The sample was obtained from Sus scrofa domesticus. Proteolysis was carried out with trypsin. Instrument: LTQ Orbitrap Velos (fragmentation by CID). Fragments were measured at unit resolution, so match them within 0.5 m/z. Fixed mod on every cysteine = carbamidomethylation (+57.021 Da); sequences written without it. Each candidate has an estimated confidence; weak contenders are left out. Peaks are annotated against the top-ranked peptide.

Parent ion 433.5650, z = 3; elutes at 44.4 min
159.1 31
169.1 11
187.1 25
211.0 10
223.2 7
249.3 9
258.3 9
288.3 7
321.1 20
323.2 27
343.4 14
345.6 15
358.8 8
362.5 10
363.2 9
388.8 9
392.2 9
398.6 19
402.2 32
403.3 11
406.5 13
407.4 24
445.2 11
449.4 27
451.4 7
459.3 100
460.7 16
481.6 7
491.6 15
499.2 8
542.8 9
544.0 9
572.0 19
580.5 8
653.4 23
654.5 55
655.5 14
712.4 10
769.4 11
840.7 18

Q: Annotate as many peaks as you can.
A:
- 288.3: y2
- 345.6: y3
- 402.2: y4
- 459.3: y5
- 358.8: y7^2
- 654.5: b6
- 840.7: b7
- 449.4: b8^2
- 323.2: y6^2 or b3-H2O
- 159.1: imm. W
- 403.3: y4 isotope
- 655.5: b6 isotope

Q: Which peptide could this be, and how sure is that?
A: KPDLEAWGGGLR
Conf.: near certain, 99%
Other possibilities: none

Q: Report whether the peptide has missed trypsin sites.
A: None were missed.

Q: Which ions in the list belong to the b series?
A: b6, b7 and b8.